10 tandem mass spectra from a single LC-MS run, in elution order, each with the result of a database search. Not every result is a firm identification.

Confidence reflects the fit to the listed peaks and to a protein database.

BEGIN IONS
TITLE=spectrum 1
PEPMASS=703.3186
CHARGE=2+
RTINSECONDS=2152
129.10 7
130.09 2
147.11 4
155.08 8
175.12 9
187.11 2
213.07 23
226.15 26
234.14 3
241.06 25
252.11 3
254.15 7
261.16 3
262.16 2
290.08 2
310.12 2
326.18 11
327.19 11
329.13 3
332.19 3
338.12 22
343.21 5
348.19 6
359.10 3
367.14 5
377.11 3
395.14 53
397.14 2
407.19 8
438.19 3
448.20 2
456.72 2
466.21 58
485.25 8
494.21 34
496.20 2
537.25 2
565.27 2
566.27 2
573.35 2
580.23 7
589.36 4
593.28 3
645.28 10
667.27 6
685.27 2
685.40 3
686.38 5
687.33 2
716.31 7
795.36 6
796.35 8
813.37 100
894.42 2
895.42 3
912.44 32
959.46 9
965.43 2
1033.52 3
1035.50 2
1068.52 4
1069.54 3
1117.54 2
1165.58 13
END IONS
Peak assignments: 147.11 is y1; 234.14 is y2; 348.19 is y3; 485.25 is y4; 645.28 is y5; 716.31 is y6; 813.37 is y7; 407.19 is y7^2; 912.44 is y8; 456.72 is y8^2; 1068.52 is y10; 1165.58 is y11; 241.06 is b2; 338.12 is b3; 395.14 is b4; 494.21 is b5; 593.28 is b6; 129.10 is y1-H2O; 130.09 is y1-NH3; 795.36 is y7-H2O; 796.35 is y7-NH3; 894.42 is y8-H2O; 895.42 is y8-NH3; 448.20 is y8-NH3^2; 213.07 is a2; 310.12 is a3; 367.14 is a4; 466.21 is a5; 155.08 is int PG; 252.11 is int HN; 254.15 is int PGV; 329.13 is int PAC[Carbamidomethyl]; 580.23 is int PAC[Carbamidomethyl]HN; 667.27 is int PAC[Carbamidomethyl]HNS
Putative peptide: C[Pyro-carbamidomethyl]PPGVVPAC[Carbamidomethyl]HNSK
Match confidence: moderate, 75%

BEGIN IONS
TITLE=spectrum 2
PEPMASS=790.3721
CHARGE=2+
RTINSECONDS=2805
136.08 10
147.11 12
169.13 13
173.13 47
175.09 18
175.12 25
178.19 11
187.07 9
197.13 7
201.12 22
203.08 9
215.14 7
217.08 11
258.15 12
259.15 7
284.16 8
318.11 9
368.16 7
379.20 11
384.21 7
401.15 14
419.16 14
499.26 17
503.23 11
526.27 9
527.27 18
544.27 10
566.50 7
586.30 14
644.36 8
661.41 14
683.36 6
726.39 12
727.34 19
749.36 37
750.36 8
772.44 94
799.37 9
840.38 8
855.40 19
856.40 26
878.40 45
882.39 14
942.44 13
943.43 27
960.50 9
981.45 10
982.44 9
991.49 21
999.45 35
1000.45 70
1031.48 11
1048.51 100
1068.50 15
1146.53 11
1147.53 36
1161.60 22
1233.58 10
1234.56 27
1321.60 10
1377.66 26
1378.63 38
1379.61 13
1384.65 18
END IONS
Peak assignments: 175.12 is y1; 586.30 is y5; 749.36 is y6; 878.40 is y7; 991.49 is y8; 1048.51 is y9; 1161.60 is y10; 1377.66 is y12; 203.08 is b2; 318.11 is b3; 419.16 is b4; 1031.48 is y9-NH3; 401.15 is b4-H2O; 175.09 is a2; 136.08 is immonium Y
Putative peptide: AMDTLGIEYGD[Dehydrated]KER
Match confidence: low, 60%
Lower-ranked matches: AMDTLGIEYGDKE[Dehydrated]R (very low, 5%)

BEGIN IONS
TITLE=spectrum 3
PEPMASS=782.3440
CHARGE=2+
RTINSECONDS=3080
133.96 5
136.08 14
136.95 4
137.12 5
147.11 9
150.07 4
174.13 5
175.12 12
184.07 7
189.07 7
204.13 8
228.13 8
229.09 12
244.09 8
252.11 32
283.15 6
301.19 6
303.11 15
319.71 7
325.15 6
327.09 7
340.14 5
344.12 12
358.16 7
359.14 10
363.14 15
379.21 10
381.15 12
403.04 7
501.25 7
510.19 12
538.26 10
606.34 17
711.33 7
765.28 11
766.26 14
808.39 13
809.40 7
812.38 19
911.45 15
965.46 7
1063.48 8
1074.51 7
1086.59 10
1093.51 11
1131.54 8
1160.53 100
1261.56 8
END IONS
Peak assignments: 175.12 is y1; 379.21 is y3; 606.34 is y5; 808.39 is y7; 1063.48 is y10; 1160.53 is y11; 1261.56 is y12; 189.07 is b2; 303.11 is b3
Putative peptide: MGNTPD[Dehydrated]SASDNLGFR
Match confidence: moderate, 65%
Lower-ranked matches: MGNTPDS[Dehydrated]ASDNLGFR (very low, 20%)

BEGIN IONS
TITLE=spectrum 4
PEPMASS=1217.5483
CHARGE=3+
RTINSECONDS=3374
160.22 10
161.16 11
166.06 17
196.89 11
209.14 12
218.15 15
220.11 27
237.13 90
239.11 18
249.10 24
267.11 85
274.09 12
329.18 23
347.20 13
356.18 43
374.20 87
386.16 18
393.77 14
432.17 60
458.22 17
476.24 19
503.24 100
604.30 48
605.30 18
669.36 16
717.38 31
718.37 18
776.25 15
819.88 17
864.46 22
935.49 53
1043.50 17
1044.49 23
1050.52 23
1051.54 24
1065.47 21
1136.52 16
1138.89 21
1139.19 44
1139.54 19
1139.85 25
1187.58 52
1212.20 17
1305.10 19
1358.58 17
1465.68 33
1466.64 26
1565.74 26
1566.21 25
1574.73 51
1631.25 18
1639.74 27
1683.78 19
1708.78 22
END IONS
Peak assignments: 218.15 is y2; 347.20 is y3; 476.24 is y4; 604.30 is y6; 717.38 is y7; 864.46 is y8; 935.49 is y9; 1050.52 is y10; 1187.58 is y11; 1465.68 is y13; 1574.73 is y28^2; 237.13 is b2; 374.20 is b3; 503.24 is b4; 1043.50 is b9; 1708.78 is b15; 1358.58 is b23^2; 329.18 is y3-H2O; 458.22 is y4-H2O; 1565.74 is y28-H2O^2; 1566.21 is y28-NH3^2; 356.18 is b3-H2O; 209.14 is a2; 239.11 is int HE-CO; 249.10 is int HE-H2O; 267.11 is int HE; 669.36 is int PQLSDK
Putative peptide: VHHEPQLSDKVHN[Deamidated]DAQSFDYDHDAFLGAEEAK
Match confidence: moderate, 70%
Lower-ranked matches: VHHEPQLSDKVHNDAQ[Deamidated]SFDYDHDAFLGAEEAK (very low, 10%)

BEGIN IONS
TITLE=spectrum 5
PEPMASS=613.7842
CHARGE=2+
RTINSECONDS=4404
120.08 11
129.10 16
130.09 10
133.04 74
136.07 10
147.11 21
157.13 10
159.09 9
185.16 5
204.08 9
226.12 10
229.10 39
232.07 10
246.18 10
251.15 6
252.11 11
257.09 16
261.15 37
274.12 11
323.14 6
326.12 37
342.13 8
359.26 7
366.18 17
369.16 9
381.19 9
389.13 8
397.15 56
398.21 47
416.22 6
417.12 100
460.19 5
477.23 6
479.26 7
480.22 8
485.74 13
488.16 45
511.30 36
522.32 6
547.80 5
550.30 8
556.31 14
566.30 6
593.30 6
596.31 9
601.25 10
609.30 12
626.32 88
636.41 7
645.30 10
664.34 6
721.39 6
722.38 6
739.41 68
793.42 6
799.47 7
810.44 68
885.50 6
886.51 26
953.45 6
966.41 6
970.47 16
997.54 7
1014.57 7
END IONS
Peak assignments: no ion series assigned
Putative peptide: unknown

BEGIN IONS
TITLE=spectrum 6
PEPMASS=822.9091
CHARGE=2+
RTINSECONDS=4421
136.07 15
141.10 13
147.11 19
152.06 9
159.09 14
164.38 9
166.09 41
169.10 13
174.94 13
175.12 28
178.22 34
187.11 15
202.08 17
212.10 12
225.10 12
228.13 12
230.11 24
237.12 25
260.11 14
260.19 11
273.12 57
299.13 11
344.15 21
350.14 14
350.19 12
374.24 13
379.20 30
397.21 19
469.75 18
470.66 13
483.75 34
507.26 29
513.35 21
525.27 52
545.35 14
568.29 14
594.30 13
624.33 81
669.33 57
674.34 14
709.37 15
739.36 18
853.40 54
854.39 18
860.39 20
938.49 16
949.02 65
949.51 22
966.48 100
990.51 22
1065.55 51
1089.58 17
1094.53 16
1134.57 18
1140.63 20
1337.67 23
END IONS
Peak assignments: 166.09 is y1; 237.12 is y2; 379.20 is y4; 260.11 is b3; 739.36 is b7; 853.40 is b8; 966.48 is b9; 483.75 is b9^2; 1065.55 is b10; 1337.67 is b13; 669.33 is b13^2; 1134.57 is b11-H2O; 568.29 is b11-NH3^2; 938.49 is a9; 273.12 is int SNA; 344.15 is int SNAA
Putative peptide: GAMITHQNIVSNAAAF
Match confidence: very high, 99%
Formula: C71H113N21O22S | Calculated monoisotopic mass: 1643.8090 Da

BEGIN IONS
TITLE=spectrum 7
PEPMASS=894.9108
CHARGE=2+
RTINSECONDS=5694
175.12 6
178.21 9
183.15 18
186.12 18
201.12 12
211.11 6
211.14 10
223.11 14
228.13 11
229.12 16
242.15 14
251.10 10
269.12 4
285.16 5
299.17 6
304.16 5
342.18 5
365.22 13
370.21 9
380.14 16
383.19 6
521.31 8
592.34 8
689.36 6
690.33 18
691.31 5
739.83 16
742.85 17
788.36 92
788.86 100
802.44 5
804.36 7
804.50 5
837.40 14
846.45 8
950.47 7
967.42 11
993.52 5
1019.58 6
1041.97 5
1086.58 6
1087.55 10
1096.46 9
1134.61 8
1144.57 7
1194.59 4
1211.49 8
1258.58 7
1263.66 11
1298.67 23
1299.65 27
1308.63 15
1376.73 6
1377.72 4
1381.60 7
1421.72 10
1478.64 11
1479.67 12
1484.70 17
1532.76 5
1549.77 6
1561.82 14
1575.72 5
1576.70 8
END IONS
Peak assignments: 175.12 is y1; 690.33 is y6; 804.36 is y7; 967.42 is y8; 1096.46 is y9; 1211.49 is y10; 1381.60 is y12; 691.31 is y12^2; 1478.64 is y13; 739.83 is y13^2; 1575.72 is y14; 788.36 is y14^2; 186.12 is a2; 365.22 is int PPGL; 383.19 is int PGLD; 788.86 is y14^2 M+1
Putative peptide: NVPPGLDEYNPFSD[Dehydrated]SR
Match confidence: low, 60%
Lower-ranked matches: NVPPGLDEYNPFS[Dehydrated]DSR (very low, 15%); NVPPGLDEYNPFSDS[Dehydrated]R (very low, 15%)

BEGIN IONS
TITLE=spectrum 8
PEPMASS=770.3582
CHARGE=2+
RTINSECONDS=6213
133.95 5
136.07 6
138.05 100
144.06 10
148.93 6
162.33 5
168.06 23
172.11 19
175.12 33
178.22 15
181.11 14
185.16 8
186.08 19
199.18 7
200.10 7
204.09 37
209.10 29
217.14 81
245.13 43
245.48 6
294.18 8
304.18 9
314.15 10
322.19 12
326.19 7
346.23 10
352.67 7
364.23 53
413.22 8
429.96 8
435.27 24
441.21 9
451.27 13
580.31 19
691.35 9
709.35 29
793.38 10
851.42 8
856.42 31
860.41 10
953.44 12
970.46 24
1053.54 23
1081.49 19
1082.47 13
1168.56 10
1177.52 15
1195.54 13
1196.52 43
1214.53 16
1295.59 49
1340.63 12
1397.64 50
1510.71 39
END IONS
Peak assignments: 175.12 is y1; 451.27 is y3; 580.31 is y4; 709.35 is y5; 856.42 is y6; 970.46 is y7; 1196.52 is y9; 1295.59 is y10; 245.13 is b2; 441.21 is b4; 691.35 is y5-H2O; 953.44 is y7-NH3; 1081.49 is y8-H2O; 1082.47 is y8-NH3; 326.19 is b3-H2O; 217.14 is a2; 136.07 is immonium Y
Putative peptide: MLVN[Ammonia-loss]ENFEEYLR
Match confidence: moderate, 70%

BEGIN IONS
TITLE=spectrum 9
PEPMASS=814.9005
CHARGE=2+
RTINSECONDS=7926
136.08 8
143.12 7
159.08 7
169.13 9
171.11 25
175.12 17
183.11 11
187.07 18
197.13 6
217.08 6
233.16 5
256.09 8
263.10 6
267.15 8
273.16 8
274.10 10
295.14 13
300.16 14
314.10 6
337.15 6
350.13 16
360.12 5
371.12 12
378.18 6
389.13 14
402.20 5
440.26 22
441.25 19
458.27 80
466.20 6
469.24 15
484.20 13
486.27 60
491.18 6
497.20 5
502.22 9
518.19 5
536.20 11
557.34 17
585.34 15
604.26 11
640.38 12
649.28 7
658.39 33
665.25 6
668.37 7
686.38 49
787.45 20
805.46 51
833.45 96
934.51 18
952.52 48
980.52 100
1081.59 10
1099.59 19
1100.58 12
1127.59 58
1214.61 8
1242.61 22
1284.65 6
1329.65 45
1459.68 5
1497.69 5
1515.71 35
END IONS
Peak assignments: 175.12 is y1; 486.27 is y4; 585.34 is y5; 686.38 is y6; 833.45 is y7; 980.52 is y8; 1127.59 is y9; 1242.61 is y10; 1329.65 is y11; 1515.71 is y13; 171.11 is b2; 300.16 is b3; 502.22 is b5; 649.28 is b6; 469.24 is y4-NH3; 668.37 is y6-H2O; 1497.69 is y13-H2O; 484.20 is b5-H2O; 143.12 is a2; 159.08 is int GE-CO; 169.13 is int VP-CO; 187.07 is int GE; 197.13 is int VP; 217.08 is int ES; 256.09 is int GES-H2O; 263.10 is int DF; 267.15 is int FF-CO; 274.10 is int GES; 295.14 is int FF; 350.13 is int SDF; 389.13 is int GESD; 497.20 is int SDFF
Putative peptide: IGESDFFFTVPVS[Formyl]R
Match confidence: low, 55%
Lower-ranked matches: IGESDFFFT[Formyl]VPVSR (very low, 30%)

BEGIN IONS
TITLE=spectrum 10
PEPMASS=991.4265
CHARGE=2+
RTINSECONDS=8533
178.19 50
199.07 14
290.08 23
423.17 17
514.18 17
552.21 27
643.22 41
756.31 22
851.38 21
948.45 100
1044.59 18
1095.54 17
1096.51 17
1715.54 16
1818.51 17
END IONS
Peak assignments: 851.38 is y7; 948.45 is y8; 514.18 is b4; 643.22 is b5; 756.31 is b6
Putative peptide: C[Pyro-carbamidomethyl]PLC[Carbamidomethyl]ELMFPPNYDQSK
Match confidence: low, 40%

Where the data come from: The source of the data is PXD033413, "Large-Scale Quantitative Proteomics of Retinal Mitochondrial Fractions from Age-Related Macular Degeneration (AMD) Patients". The sample was taken from Homo sapiens. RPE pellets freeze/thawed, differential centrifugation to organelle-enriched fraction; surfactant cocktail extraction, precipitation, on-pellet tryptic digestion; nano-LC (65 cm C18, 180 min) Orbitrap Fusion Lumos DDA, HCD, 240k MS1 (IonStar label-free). Experimental condition: material: retinal pigment epithelium, organelle-enriched fraction; clinical group: early AMD (Minnesota Grading System stage 2). Digestion enzyme: trypsin. Spectra were acquired on Orbitrap Fusion Lumos.